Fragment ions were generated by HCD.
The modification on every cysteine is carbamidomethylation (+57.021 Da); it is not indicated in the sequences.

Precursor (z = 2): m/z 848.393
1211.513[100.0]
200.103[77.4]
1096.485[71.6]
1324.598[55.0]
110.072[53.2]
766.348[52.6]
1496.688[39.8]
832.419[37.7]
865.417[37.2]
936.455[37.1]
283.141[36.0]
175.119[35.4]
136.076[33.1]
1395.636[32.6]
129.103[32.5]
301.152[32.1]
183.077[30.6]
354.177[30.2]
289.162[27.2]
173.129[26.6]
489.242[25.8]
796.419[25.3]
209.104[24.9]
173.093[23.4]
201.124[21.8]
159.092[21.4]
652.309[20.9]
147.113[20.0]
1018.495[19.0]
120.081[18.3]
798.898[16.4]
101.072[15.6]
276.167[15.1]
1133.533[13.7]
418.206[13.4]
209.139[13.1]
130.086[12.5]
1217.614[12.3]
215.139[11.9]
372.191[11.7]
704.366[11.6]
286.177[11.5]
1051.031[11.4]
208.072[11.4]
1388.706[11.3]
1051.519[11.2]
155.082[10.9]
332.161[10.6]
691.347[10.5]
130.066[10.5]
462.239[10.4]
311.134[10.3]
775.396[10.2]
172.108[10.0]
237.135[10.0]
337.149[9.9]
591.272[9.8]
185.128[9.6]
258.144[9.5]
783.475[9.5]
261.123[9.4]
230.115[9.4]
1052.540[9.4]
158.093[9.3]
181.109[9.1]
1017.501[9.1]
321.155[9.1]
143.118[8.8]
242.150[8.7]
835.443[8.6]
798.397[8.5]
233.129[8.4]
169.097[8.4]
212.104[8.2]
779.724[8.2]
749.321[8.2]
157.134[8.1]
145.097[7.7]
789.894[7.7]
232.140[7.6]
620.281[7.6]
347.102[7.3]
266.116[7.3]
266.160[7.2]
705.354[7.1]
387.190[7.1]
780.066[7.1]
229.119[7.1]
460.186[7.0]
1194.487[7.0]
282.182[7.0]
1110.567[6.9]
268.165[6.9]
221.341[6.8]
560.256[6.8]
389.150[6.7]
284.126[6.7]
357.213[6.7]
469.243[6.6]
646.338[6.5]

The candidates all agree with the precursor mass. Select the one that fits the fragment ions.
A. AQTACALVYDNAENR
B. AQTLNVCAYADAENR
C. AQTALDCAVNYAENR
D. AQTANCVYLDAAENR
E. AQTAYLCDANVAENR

(C)
A count of matched b and y ions gives 10 for A, 8 for B, 16 for C, 10 for D and 10 for E.

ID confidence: 99%
Assignments: 101.072 immonium Q; 136.076 immonium Y; 145.097 int. TA-CO; 155.082 int. TA-H2O; 157.134 int. AL-CO; 158.093 y1-NH3; 172.108 a2; 173.093 int. TA; 175.119 y1; 183.077 b2-NH3; 185.128 int. AL; 200.103 b2; 201.124 int. LD-CO; 212.104 int. QT-H2O; 229.119 int. LD; 230.115 int. QT; 268.165 int. TAL-H2O; 283.141 b3-H2O; 284.126 b3-NH3; 286.177 int. TAL; 289.162 y2; 301.152 b3; 347.102 int. DCA; 354.177 b4-H2O; 372.191 b4; 389.150 int. LDC; 418.206 y3; 460.186 int. ALDC; 489.242 y4; 652.309 y5; 749.321 y6-NH3; 766.348 y6; 865.417 y7; 936.455 y8; 1096.485 y9; 1194.487 y10-NH3; 1211.513 y10; 1324.598 y11; 1395.636 y12; 1496.688 y13